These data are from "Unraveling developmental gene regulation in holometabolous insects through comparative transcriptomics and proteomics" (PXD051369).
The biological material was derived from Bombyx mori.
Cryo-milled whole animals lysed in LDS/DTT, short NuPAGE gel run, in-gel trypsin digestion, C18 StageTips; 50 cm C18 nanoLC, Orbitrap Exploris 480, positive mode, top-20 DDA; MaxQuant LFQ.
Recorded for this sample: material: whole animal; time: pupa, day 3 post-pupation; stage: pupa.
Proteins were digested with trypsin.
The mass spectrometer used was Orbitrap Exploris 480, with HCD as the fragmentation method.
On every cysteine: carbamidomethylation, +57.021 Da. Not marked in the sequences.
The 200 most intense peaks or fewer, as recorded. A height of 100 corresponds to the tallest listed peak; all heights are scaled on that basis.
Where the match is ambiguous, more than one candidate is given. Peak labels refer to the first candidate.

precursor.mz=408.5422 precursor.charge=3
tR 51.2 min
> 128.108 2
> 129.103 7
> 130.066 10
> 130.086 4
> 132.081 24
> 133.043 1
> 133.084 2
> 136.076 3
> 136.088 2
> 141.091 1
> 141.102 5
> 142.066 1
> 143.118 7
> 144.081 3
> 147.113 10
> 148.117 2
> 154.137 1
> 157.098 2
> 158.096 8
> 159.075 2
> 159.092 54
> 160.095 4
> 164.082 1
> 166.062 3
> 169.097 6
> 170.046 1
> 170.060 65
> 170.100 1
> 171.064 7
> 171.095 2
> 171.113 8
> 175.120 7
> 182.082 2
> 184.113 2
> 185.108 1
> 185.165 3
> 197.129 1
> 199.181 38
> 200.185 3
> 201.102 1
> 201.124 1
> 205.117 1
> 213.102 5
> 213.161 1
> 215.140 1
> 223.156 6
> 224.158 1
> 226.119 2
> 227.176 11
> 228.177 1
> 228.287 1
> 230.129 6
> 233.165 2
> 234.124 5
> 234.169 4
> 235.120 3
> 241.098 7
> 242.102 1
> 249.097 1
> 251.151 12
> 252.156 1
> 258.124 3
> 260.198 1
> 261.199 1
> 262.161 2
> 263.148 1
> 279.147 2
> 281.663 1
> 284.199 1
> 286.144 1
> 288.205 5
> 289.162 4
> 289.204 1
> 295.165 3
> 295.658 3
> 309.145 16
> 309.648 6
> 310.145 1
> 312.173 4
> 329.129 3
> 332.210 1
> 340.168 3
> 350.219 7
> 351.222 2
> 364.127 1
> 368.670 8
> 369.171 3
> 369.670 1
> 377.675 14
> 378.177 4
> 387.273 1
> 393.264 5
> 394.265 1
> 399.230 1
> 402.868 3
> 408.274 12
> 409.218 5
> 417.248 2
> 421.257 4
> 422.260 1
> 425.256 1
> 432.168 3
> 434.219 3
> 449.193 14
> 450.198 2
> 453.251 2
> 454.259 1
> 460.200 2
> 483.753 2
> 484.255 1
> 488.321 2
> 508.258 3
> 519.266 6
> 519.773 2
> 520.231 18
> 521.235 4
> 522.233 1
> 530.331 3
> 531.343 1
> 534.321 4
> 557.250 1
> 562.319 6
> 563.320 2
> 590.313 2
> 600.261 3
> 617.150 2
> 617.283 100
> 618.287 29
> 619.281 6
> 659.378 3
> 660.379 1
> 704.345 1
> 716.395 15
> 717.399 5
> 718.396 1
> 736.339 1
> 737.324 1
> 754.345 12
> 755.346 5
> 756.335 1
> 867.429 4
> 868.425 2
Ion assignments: 175.120 y1 | 289.162 y3 | 449.193 y4 | 520.231 y5 | 617.283 y6 | 309.145 y6^2 | 754.345 y7 | 377.675 y7^2 | 867.429 y8 | 434.219 y8^2 | 483.753 y9^2 | 519.266 y10^2 | 258.124 b2 | 432.168 y4-17 | 600.261 y6-17 | 737.324 y7-17 | 295.165 b5-18^2 | 230.129 a2 | 402.868 precursor-17^3 | 141.102 PA-28 internal | 143.118 AV-28 internal | 169.097 PA internal | 171.113 AV internal | 185.165 VL-28 internal | 213.161 VL internal | 223.156 LH-28 internal | 235.120 HP internal | 251.151 LH internal | 284.199 AVL internal | 329.129 PAC internal | 350.219 VLH internal | 421.257 AVLH internal | 133.043 immonium C(cam) | 159.092 immonium W | 160.095 immonium W 13C | 170.100 PA internal 13C | 224.158 LH-28 internal 13C | 252.156 LH internal 13C | 309.648 y6^2 13C | 351.222 VLH internal 13C | 378.177 y7^2 13C | 422.260 AVLH internal 13C | 450.198 y4 13C | 484.255 y9^2 13C | 521.235 y5 13C | 522.233 y5 13C2 | 618.287 y6 13C | 755.346 y7 13C | 868.425 y8 13C
Sequence: WAVLHPACGGR (99%)
Monoisotopic mass: 1222.6029 Da
Error: +1.5 ppm
Share of listed intensity explained: 51%
Cleavages seen: 9 of 10
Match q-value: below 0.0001
Protein: Alpha-carbonic anhydrase domain-containing protein (101738069, A0A8R2AKQ6)
Residues: 33-43
Taxon: Bombyx mori
Measured neutral mass: 1222.605 Da